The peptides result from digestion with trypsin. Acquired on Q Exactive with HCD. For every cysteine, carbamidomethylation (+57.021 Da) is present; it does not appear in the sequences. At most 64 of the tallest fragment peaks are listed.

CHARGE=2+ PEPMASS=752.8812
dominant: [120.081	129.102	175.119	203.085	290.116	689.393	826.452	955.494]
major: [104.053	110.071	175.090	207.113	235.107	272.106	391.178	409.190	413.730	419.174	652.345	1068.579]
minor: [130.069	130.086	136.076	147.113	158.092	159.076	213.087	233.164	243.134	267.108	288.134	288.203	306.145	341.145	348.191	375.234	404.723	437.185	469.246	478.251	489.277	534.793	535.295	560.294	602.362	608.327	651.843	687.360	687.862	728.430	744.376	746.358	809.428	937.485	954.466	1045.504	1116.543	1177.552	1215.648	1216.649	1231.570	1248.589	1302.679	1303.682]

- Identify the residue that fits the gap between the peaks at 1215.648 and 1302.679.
  They sit 87.031 apart, and that matches serine (S) (residue mass 87.032).

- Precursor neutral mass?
  The calculation (m/z − 1.00728) × 2 returns 1503.748 Da.

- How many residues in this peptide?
  Residues: 13.

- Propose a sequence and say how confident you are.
  1. MASFIEHSINSIR | 0.99

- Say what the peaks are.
  y(1)+ = 175.119 | y(2)+ = 288.203 | y(3)+ = 375.234 | y(4)+ = 489.277 | y(5)+ = 602.362 | y(6)+ = 689.393 | y(7)+ = 826.452 | y(7)++ = 413.730 | y(8)+ = 955.494 | y(8)++ = 478.251 | y(9)+ = 1068.579 | y(9)++ = 534.793 | y(10)+ = 1215.648 | y(10)++ = 608.327 | y(11)+ = 1302.679 | y(11)++ = 651.843 | y(12)++ = 687.360 | b(2)+ = 203.085 | b(3)+ = 290.116 | b(4)+ = 437.185 | y(1)-NH3+ = 158.092 | y(7)-NH3+ = 809.428 | y(7)-H2O++ = 404.723 | y(8)-H2O+ = 937.485 | y(8)-H2O++ = 469.246 | b(3)-H2O+ = 272.106 | b(4)-H2O+ = 419.174 | a(2)+ = 175.090 | a(4)+ = 409.190 | int. AS = 159.076 | int. SF-CO = 207.113 | int. SF = 235.107 | int. IE = 243.134 | int. EH = 267.108 | int. ASF-H2O = 288.134 | int. ASF = 306.145 | int. SFI = 348.191 | imm. M = 104.053 | imm. H = 110.071 | imm. F = 120.081 | y(9)++ iso1 = 535.295 | y(11)++ iso1 = 652.345 | y(12)++ iso1 = 687.862 | y(10)+ iso1 = 1216.649 | y(11)+ iso1 = 1303.682

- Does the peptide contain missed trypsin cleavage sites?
  Count: 0.